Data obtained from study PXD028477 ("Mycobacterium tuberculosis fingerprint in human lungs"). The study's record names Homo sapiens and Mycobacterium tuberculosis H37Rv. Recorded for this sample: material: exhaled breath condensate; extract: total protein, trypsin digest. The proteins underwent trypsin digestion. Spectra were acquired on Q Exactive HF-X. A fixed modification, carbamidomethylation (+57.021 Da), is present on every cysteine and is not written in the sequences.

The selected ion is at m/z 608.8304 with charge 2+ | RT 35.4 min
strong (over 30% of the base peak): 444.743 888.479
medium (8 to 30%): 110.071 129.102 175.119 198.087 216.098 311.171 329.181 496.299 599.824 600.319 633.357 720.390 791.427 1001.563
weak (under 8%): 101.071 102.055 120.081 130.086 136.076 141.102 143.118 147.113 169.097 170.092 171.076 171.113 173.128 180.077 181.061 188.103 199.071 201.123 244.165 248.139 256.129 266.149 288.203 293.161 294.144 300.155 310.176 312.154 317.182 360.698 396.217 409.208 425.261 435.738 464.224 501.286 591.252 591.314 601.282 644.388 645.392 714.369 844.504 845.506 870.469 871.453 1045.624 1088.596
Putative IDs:
1. QSLPASHAHLR	0.99
Elemental formula: C52H85N19O15
Theoretical neutral mass: 1215.6473 Da
Precursor mass error: -0.8 ppm
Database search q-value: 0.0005
Source protein: Alpha-2-macroglobulin (A2M, P01023)
Residues: 576-586
Measured neutral mass: 1215.646 Da
Termini: one end was not made by the enzyme
Fragment matches: 101.07 a1; 110.07 imm(H); 141.10 int PA-CO; 169.10 int PA; 173.13 int SL-CO; 175.12 y1; 188.10 a2; 198.09 b2-H2O; 199.07 b2-NH3; 201.12 int SL; 216.10 b2; 256.13 int PAS; 288.20 y2; 311.17 b3-H2O; 312.15 b3-NH3; 317.18 y5^2; 329.18 b3; 360.70 y6^2; 396.22 y7^2; 409.21 b4-NH3; 425.26 y3; 435.74 y8-H2O^2; 444.74 y8^2; 464.22 int PASHA; 496.30 y4; 501.29 y9^2; 599.82 precursor-H2O^2; 600.32 precursor-NH3^2; 601.28 int PASHAH; 633.36 y5; 720.39 y6; 791.43 y7; 870.47 y8-H2O; 871.45 y8-NH3; 888.48 y8; 1001.56 y9; 1088.60 y10